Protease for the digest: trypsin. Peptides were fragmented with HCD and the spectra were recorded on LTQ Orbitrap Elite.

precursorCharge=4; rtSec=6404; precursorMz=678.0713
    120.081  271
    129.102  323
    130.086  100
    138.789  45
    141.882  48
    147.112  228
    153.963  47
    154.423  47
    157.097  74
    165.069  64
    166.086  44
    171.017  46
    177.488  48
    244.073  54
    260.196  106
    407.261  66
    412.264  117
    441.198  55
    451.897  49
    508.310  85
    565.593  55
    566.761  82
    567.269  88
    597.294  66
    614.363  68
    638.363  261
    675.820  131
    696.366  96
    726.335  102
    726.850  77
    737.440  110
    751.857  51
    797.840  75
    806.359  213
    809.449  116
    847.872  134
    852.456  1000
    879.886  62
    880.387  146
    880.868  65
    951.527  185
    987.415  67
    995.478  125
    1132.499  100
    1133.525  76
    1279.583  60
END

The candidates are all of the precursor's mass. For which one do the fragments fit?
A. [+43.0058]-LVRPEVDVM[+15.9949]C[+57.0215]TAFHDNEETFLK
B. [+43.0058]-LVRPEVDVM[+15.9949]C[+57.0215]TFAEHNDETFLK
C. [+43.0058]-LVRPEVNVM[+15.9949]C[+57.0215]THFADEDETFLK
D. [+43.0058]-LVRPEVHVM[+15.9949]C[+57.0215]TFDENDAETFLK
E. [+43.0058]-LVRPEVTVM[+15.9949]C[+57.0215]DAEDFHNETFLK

A, i.e. [+43.0058]-LVRPEVDVM[+15.9949]C[+57.0215]TAFHDNEETFLK. Totals of matched b and y ions: 17 for A, 15 for B, 9 for C, 8 for D and 10 for E.

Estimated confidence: 85%
Annotation:
y1 +K 147.112
y2 +L 260.196
y3 +F 407.261
y4 +T 508.310
y8 995.478
y9²⁺ +H 566.761
y10 +F 1279.583
y11²⁺ +A 675.820
y12²⁺ +T 726.335
y13²⁺ +C[+57.0215] 806.359
y14²⁺ +M[+15.9949] 879.886
b1 +[+43.0058]-L 157.097
b3 +VR 412.264
b5 +PE 638.363
b6 +V 737.440
b7 +D 852.456
b8 +V 951.527
y1-NH3 130.086
y13-NH3²⁺ 797.840
y14-CH4SO²⁺ 847.872
a1 129.102
internal-PEVD 441.198
imm. F 120.081